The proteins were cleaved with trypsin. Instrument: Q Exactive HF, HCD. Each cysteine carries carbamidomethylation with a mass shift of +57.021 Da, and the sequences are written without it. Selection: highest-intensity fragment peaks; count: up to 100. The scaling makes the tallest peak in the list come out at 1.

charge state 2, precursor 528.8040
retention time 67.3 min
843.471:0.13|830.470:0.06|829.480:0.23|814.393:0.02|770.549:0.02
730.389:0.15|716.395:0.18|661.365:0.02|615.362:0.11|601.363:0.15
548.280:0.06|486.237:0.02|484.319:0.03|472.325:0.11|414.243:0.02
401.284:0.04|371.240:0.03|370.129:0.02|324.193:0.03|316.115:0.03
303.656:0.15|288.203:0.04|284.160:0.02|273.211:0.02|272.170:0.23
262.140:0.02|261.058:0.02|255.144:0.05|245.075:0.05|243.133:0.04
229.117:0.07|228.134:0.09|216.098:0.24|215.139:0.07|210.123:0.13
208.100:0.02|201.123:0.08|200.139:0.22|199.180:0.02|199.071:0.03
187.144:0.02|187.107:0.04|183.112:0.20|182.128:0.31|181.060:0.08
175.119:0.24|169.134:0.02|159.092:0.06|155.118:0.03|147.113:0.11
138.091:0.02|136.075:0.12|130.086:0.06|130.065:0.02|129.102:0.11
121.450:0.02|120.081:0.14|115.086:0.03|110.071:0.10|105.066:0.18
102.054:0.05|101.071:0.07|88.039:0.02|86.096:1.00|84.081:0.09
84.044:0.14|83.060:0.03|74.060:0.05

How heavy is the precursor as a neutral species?
Mass (neutral) 1055.593 Da, computed as (m/z − 1.00728) × 2.

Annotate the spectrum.
175.119 y1 +R
288.203 y2 +L
401.284 y3 +L
472.325 y4 +A
601.363 y5 +E
716.395 y6 +D
829.480 y7 +L
228.134 b2 +QV
210.123 b2-H2O
324.193 b3-NH3
101.071 a1
200.139 a2
316.115 internal-DEA
84.044 immonium E-H2O
86.096 immonium L/I
88.039 immonium D
102.054 immonium E

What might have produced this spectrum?
QVLDEALLR (almost certain)
Probably mixed in: SQIDMLVPR (2+, m/z 529.79): b2 216.098, y2 272.170, y3 371.240, y5 615.362, y6 730.389, y7 843.471